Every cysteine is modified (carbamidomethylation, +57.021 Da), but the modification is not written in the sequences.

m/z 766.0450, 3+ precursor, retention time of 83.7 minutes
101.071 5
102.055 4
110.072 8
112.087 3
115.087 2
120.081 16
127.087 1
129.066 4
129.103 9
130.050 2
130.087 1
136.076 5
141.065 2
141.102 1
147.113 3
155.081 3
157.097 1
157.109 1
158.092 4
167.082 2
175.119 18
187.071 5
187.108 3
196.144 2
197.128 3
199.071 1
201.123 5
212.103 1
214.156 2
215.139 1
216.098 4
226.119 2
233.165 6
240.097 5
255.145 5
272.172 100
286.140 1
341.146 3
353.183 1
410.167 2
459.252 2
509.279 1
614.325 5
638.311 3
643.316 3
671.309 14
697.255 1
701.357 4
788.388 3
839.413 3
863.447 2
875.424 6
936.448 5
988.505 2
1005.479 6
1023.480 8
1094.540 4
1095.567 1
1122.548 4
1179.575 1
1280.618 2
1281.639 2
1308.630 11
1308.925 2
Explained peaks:
- 272.172: y2
- 175.119: y1
- 671.309: b6
- 1308.630: b13
- 129.103: VG-CO internal
- 1023.480: b10
- 1005.479: b10-H2O
- 875.424: y9
- 187.071: GE internal
- 255.145: y2-NH3
- 240.097: b2
- 614.325: y6
- 936.448: b9
- 201.123: LS internal
- 101.071: immonium Q
- 1122.548: b11
- 102.055: immonium E
- 158.092: y1-NH3
- 701.357: y7
- 341.146: b3
- 788.388: y8
- 112.087: immonium R-NH3
- 643.316: a6
- 187.108: SV internal
- 988.505: y10
- 410.167: b4-H2O
- 1280.618: a13
- 1179.575: b12
- 286.140: VGE internal
- 353.183: PPAS internal
- 157.097: VG internal
- 212.103: a2
- 157.109: y1-H2O
Peptide call: [-17.0265]-QQTSSRPPASVGELSSSGLGDPR
Confidence in the match: confident
Modified residues: cyclisation to pyroglutamate on the N-terminus
Mass error: +1.8 ppm
Share of listed intensity explained: 73%
Organism: Homo sapiens
Order not shown by the fragments: Q1-Q2, S4-R6, P7-A9, G18-D21

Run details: Species of origin: Homo sapiens. The digest was prepared with trypsin. The method of fragmentation was HCD.